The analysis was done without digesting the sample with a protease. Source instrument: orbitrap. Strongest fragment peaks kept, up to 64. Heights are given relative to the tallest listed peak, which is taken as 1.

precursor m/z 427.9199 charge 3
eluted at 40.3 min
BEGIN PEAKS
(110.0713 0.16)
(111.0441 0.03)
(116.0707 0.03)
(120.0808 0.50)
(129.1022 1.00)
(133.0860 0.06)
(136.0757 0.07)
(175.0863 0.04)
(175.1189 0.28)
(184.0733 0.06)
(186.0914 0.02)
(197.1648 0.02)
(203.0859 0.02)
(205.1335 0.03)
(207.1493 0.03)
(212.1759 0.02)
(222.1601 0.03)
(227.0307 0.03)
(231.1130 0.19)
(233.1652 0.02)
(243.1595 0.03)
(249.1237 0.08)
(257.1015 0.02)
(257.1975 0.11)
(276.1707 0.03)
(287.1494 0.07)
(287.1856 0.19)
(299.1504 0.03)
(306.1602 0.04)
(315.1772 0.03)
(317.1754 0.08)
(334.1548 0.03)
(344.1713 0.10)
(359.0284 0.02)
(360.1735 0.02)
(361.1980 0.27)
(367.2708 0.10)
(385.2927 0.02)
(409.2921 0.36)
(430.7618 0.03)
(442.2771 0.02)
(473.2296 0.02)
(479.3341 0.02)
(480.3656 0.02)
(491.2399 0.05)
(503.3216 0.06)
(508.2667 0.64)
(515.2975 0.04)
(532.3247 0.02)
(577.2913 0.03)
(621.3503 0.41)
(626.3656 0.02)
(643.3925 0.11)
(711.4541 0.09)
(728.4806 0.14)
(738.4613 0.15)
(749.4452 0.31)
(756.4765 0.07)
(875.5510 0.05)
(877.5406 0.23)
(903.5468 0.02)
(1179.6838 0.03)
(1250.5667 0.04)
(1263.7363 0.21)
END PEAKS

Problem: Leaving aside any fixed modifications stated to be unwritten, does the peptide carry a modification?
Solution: No modification to report.

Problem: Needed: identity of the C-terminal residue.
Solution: R = arginine.

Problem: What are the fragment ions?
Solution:
175.1189  y1 +R
361.1980  y2 +W
508.2667  y3 +F
621.3503  y4 +L
749.4452  y5 +K
877.5406  y6 +K
503.3216  y7^2 +K
344.1713  y2-NH3
491.2399  y3-NH3
430.7618  y6-NH3^2
515.2975  b4-H2O
643.3925  b5-H2O
756.4765  b6-H2O
903.5468  b7-H2O
249.1237  a2
257.1975  int. KK
276.1707  int. FK
306.1602  int. FW-CO
334.1548  int. FW
385.2927  int. KKK
120.0808  imm(F)

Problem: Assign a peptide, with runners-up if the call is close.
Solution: EFKKKLFWR [secure]

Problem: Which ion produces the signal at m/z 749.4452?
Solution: Identity of m/z 749.4452: y5 - the last 5 residues (KLFWR), charge 1+.

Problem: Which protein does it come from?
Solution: Aquaporin-1 (AQP1, P29972), residues 4 to 12.

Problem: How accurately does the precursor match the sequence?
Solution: The error is -1.2 ppm, given a calculated m/z of 427.9204.